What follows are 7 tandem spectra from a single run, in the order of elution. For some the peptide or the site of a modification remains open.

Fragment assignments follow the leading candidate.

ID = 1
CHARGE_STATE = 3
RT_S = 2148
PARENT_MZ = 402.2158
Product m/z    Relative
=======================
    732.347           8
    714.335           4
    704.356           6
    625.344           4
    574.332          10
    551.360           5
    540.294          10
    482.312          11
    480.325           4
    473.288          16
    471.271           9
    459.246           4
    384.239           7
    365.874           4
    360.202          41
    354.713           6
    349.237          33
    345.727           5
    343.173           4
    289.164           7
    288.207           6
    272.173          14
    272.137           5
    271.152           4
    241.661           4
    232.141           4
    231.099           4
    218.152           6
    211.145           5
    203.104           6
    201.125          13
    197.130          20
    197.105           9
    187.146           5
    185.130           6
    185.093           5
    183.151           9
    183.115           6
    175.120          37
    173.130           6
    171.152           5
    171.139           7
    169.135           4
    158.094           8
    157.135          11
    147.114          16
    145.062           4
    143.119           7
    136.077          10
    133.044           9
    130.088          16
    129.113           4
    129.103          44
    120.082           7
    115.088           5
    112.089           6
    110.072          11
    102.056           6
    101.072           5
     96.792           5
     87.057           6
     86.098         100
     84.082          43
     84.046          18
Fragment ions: y1 +R 175.120 | y2 +N 289.164 | y3 +A 360.202 | y4 +I 473.288 | y5 +T 574.332 | b2 +[+57.0215]-GR 271.152 | b3 +I 384.239 | b4 +S 471.271 | b6 +C[+57.0215]T 732.347 | y1-NH3 158.094 | y2-NH3 272.137 | y3-NH3 343.173 | b6-H2O 714.335 | a1 87.057 | a6 704.356 | imm. L/I 86.098 | imm. R-NH3 112.089 | imm. C(cam) 133.044
Possible sequences:
- [+57.0215]-GRISC[+57.0215]TIANR 0.40
Measured neutral mass: 1203.626 Da

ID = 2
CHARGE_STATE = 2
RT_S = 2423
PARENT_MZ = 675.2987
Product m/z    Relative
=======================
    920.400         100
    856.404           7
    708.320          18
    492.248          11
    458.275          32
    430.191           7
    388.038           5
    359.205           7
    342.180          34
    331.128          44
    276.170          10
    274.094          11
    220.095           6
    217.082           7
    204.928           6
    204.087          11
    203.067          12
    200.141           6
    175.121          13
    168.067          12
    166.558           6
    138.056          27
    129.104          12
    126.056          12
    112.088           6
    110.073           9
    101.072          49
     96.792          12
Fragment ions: y1 +R 175.121 | y2 +T 276.170 | y4 +SE 492.248 | y6 +TD 708.320 | y8 +PD 920.400 | b2 +SD 203.067 | b3 +Q 331.128 | b4 +V 430.191 | int. DT 217.082 | imm. Q 101.072 | imm. R-NH3 112.088
Possible sequences:
- SDQVPDTDSETR 0.99
Modifications: none | Protein match: Complement C3 (C3, P01027) | Measured neutral mass: 1348.583 Da

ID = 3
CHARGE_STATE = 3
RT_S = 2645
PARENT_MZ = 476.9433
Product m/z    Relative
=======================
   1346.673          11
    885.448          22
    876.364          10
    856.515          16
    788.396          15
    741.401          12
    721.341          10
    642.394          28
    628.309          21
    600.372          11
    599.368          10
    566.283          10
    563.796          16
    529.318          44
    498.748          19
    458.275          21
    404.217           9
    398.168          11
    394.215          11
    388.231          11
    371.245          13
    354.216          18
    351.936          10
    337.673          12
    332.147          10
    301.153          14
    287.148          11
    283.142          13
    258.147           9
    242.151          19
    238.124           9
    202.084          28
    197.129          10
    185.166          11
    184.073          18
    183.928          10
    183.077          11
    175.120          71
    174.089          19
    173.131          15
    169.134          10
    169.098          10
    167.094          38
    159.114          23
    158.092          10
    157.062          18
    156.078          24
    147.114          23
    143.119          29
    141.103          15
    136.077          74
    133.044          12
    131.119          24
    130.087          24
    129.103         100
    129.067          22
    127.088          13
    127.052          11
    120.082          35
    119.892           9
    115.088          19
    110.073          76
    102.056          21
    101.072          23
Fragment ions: y1 +R 175.120 | y3 +PV 371.245 | y4 +S 458.275 | y5 +A 529.318 | y6 +L 642.394 | y8 +TL 856.515 | b2 +IQ 242.151 | b4++ +H[+57.0215]H 287.148 | b5++ +T 337.673 | b6++ +L 394.215 | y1-NH3 158.092 | y3-NH3 354.216 | imm. Q 101.072 | imm. H 110.073
Possible sequences:
- IQH[+57.0215]HTLLASPVR 0.35
- IQHH[+57.0215]TLLASPVR 0.35
Measured neutral mass: 1427.808 Da

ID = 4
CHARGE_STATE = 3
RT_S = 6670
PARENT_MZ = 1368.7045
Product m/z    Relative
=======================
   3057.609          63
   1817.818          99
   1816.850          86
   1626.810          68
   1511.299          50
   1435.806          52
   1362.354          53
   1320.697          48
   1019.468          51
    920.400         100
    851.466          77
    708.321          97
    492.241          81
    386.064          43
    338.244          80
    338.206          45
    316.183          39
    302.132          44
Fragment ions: y4 492.241 | y6 +TD 708.321 | y8 +PD 920.400 | y9 +V 1019.468 | y17 1816.850 | b8 851.466 | b26++ 1320.697 | p-NH3+++ 1362.354
Possible sequences:
- TVAIHTLDPEKLGQGGVQKVDVPAADLSDQVPDTDSETR picked at isotope +2 0.50
- TVAIHTLDPEKLGQGGVQKVDVPAADLSDQ[+0.9840]VPDTDSETR picked at isotope +1 0.05
Measured neutral mass: 4103.092 Da (M+2 peak)

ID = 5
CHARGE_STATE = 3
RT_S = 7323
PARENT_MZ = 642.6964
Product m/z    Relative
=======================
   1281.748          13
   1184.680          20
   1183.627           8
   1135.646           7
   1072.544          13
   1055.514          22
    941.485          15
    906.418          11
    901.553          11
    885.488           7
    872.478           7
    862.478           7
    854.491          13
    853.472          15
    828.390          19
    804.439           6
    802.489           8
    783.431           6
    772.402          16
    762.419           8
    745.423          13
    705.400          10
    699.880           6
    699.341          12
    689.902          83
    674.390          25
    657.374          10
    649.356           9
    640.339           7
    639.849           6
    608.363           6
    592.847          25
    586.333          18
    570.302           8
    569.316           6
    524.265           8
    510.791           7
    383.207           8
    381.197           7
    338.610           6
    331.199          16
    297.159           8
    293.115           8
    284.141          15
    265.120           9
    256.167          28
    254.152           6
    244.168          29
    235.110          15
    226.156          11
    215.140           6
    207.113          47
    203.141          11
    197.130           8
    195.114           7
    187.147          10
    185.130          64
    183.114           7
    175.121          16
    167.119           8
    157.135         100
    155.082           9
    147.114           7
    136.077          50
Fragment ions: y1 +K 147.114 | y2 +P 244.168 | y3 +S 331.199 | y6 +PFV 674.390 | y7 +K 802.489 | y8 +V 901.553 | y10 +PW 1184.680 | y10++ 592.847 | y11 +P 1281.748 | y12++ +P 689.902 | b2 +AI 185.130 | b3 +A 256.167 | y2-H2O 226.156 | y6-NH3 657.374 | y13-H2O++ 745.423 | y15-H2O++ 862.478 | b2-H2O 167.119 | a2 157.135 | int. PP 195.114 | int. AY-CO 207.113 | int. AY 235.110 | int. YE-CO 265.120 | int. PW 284.141 | int. YE 293.115 | int. PPW 381.197 | int. PWV 383.207 | int. PPWVK 608.363 | imm. Y 136.077
Possible sequences:
- AIAYEPPPWVKPFVSPK 0.99
Modifications: none | Measured neutral mass: 1925.067 Da

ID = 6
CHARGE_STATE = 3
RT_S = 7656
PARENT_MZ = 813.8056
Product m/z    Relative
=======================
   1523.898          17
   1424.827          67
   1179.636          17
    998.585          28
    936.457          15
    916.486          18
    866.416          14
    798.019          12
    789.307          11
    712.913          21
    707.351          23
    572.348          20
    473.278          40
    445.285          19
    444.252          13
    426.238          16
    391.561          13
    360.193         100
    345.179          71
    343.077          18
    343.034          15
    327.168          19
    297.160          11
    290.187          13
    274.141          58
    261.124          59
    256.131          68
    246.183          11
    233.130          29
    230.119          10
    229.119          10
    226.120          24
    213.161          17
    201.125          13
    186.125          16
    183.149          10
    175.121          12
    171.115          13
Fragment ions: y2 +VK 246.183 | y8 916.486 | y12 1424.827 | y12++ 712.913 | y13 +V 1523.898 | y17++ 998.585 | b3 +SSV 274.141 | b4 +A 345.179 | b5 +V 444.252 | b3-H2O 256.131 | b4-H2O 327.168 | b5-H2O 426.238 | int. VA 171.115 | int. EV-CO 201.125 | int. VI 213.161 | int. EV 229.119 | int. PY-CO 233.130 | int. PY 261.124 | int. VPY 360.193 | int. PYVI 473.278 | int. PYVIV 572.348
Possible sequences:
- SSVAVPYVIVPLK[+57.0215]IGQQEVEVK 0.35
Measured neutral mass: 2438.395 Da

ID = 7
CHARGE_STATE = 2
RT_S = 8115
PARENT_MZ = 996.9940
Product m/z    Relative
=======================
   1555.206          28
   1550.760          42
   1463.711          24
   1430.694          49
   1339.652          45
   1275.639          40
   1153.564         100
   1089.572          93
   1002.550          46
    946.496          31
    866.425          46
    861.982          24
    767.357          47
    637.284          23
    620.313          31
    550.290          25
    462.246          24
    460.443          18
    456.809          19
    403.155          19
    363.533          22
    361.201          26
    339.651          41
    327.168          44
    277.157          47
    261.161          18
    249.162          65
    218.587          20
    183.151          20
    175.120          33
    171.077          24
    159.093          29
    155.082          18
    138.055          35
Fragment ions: y1 +R 175.120 | y2 +W 361.201 | y3 +T 462.246 | y5 +AS 620.313 | y6 +M[+15.9949] 767.357 | y7 +V 866.425 | y10 +SSL 1153.564 | y11 +W 1339.652 | b2 +LY 277.157 | y10-CH4SO 1089.572 | y14-CH4SO 1550.760 | a2 249.162 | imm. W 159.093
Possible sequences:
- LYTSSTWSSLVM[+15.9949]ASTWR picked at isotope +1 0.99
Modifications: oxidation on M12 | Protein match: Galectin-3-binding protein (Lgals3bp, Q07797) | Measured neutral mass: 1991.973 Da (M+1 peak)

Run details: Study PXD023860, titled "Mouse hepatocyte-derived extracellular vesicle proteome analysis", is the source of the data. Biological source: Mus musculus. Conditions of this sample: strain: AML12; material: extracellular vesicles from hepatocyte conditioned medium; genotype: wild type; medium: serum-free medium; time: 48 h conditioning; extract: ultracentrifugation EV pellet. Protease for the digest: trypsin. Instrument = Q Exactive.